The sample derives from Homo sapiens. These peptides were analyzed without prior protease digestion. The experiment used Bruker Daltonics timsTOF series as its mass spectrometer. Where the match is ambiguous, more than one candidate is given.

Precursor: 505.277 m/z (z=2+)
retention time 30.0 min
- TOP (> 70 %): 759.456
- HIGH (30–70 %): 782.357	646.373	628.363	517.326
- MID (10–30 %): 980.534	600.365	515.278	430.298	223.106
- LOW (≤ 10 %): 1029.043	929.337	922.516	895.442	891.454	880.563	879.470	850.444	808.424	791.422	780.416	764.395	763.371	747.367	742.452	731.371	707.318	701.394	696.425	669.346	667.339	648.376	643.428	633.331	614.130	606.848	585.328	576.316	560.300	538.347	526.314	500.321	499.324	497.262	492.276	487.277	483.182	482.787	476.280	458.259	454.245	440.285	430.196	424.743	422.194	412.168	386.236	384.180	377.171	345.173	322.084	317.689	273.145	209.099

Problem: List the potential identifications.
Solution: SYLESKGLL
Confidence: 90%
Next best: SYLESLLGK (prob. 5%)
Different peptides fit this precursor.

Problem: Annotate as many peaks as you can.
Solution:
759.456  y7+
646.373  y6+
628.363  y6-H2O+
517.326  y5+
430.298  y4+
223.106  a2+
386.236  int(SKGL)
458.259  int(LESK)
499.324  y5-H2O+
922.516  y8+
747.367  b7-H2O+
345.173  int(ESK)
500.321  y5-H2O+ iso1

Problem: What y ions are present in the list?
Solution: y4, y5, y6, y7 and y8.

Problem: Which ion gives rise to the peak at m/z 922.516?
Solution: m/z: 922.516 | Ion: y8+ | Description: the last 8 residues (YLESKGLL), charge 1+

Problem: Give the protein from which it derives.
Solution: tRNA (34-2'-O)-methyltransferase regulator WDR6 (WDR6, Q9NNW5), residues 216 to 224.